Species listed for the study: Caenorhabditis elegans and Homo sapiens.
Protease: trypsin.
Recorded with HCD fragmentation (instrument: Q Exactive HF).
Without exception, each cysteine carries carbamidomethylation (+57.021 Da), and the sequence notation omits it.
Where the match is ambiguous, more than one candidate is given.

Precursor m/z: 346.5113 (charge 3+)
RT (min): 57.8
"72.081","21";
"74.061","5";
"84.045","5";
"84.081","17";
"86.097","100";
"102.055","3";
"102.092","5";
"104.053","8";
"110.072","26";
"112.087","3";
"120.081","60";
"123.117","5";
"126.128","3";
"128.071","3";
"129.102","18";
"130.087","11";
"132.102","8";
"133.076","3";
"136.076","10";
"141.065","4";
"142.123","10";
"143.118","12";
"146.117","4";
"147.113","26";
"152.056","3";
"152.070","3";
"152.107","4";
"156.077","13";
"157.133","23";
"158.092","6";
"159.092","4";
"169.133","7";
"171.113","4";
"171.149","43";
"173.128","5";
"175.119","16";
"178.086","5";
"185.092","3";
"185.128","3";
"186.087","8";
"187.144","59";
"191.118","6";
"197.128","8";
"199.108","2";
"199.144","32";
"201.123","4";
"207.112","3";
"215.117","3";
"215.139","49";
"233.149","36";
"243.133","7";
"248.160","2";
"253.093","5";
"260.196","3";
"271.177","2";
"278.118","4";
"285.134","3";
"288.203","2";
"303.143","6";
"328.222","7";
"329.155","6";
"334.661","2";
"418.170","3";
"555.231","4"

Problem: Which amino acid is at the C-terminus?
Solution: Histidine [H].

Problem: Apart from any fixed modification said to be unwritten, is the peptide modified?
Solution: No reportable modification.

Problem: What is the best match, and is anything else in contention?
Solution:
#1 AIANLHDFH: confident

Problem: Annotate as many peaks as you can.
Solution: {"86.097": "imm(L/I)", "120.081": "imm(F)", "110.072": "imm(H)", "157.133": "a2", "156.077": "y1", "303.143": "y2", "278.118": "y4²⁺", "555.231": "y4", "418.170": "y3", "285.134": "y2-H2O", "185.128": "b2", "334.661": "y5²⁺"}

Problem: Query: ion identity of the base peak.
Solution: What appears at m/z 86.097 is imm(L/I), namely the immonium ion of leucine or isoleucine.